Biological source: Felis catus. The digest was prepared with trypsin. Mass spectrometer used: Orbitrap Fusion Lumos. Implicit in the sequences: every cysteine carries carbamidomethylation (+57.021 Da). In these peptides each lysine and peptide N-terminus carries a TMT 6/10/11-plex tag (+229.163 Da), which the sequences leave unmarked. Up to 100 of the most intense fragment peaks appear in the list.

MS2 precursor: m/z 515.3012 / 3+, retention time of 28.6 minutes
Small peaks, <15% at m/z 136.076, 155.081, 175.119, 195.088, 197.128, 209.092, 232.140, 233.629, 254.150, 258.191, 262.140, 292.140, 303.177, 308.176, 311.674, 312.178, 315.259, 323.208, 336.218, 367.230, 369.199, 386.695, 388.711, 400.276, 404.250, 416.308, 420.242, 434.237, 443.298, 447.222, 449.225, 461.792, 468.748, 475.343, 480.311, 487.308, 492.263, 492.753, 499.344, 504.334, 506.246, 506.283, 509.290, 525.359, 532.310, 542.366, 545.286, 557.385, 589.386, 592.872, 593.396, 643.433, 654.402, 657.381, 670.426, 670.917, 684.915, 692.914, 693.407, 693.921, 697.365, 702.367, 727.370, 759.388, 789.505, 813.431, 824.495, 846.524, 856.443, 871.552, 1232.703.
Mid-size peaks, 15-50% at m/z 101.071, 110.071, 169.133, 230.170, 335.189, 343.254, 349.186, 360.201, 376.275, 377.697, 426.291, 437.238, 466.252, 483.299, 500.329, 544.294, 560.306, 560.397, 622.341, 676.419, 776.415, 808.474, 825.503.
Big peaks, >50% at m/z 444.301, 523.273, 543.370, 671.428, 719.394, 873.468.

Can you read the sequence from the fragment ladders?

For the precursor at m/z 515.3012 in charge state 3+, the neutral mass is 1542.882 Da.

The y ladder begins at 19.018 (water plus a proton) and is read from the C-terminus:
y1 175.119: +156.101 = R
y2 232.140: +57.021 = G
y3 369.199: +137.059 = H
y4 466.252: +97.053 = P
y5 523.273: +57.021 = G
y6 622.341: +99.068 = V
y7 719.394: +97.053 = P
y8 776.415: +57.021 = G
y9 873.468: +97.053 = P
Step from the last y ion to MH+: 670.42 = a gap (residues unknown)

b-ion ladder, read starting at the N-terminus, from a single proton (1.007):
b1 343.254: +342.247 = L/I with the terminal +229.16
b2 444.301: +101.047 = T
b3 543.370: +99.069 = V
b4 671.428: +128.058 = Q
b6 825.503: +154.075 = a gap consistent with G + P

Result: ITVQPGPVGPHGR, 1542.883 Da (calculated). Caveat: nothing in these steps tells L from I.

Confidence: secure
Assigned peaks: 175.119 y1; 232.140 y2; 369.199 y3; 466.252 y4; 233.629 y4++; 523.273 y5; 262.140 y5++; 622.341 y6; 311.674 y6++; 719.394 y7; 360.201 y7++; 776.415 y8; 388.711 y8++; 873.468 y9; 437.238 y9++; 343.254 b1; 444.301 b2; 543.370 b3; 671.428 b4; 825.503 b6; 449.225 y4-NH3; 506.246 y5-NH3; 702.367 y7-NH3; 759.388 y8-NH3; 856.443 y9-NH3; 492.753 y10-NH3++; 426.291 b2-H2O; 525.359 b3-H2O; 654.402 b4-NH3; 808.474 b6-NH3; 315.259 a1; 416.308 a2; 643.433 a4; 155.081 int(PG); 169.133 int(PV-CO); 195.088 int(HG); 197.128 int(PV); 254.150 int(GPV); 292.140 int(GPH); 545.286 int(PVGPHG); 101.071 imm Q; 110.071 imm H; 230.170 cleaved tag